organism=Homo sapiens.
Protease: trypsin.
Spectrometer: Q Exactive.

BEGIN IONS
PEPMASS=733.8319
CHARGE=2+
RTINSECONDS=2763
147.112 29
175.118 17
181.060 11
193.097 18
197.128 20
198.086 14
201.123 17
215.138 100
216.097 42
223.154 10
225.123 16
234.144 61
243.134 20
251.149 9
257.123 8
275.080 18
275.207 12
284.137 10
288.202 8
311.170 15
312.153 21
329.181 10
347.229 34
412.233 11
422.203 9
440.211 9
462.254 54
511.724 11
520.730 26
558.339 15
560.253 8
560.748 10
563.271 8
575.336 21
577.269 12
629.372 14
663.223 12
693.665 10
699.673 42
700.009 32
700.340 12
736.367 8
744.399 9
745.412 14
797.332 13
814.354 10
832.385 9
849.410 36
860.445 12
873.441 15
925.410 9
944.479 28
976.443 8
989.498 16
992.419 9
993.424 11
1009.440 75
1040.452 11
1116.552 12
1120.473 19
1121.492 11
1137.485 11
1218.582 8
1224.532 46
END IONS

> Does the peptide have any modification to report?
Yes. Modification entry: carbamidomethylation on C5 and carbamidomethylation on C7.

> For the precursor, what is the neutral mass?
The neutral mass is 1465.649 Da, from (m/z − 1.00728) × 2.

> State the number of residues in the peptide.
The peptide has 12 residues.

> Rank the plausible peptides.
ELSQC[Carbamidomethyl]NC[Carbamidomethyl]IDLSK (confidence 99%)

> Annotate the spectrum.
215.14 a2; 1009.44 y8; 234.14 y2; 462.25 y4; 1224.53 y10; 216.10 internal SQ; 849.41 y7; 347.23 y3; 147.11 y1; 575.34 y5; 312.15 b3-H2O; 243.13 b2; 1120.47 y9-NH3; 275.08 internal C[Carbamidomethyl]N; 201.12 internal LS; 225.12 b2-H2O; 311.17 internal LSQ-H2O; 198.09 internal SQ-H2O; 993.42 y8-NH3+i; 329.18 internal LSQ; 832.39 y7-NH3; 440.21 b4-H2O; 992.42 y8-NH3; 560.25 y9-H2O^2

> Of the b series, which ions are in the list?
b2.

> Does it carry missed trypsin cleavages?
No missed sites.

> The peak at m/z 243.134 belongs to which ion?
Peak m/z 243.134 -> b2: the first 2 residues (EL), charge 1+.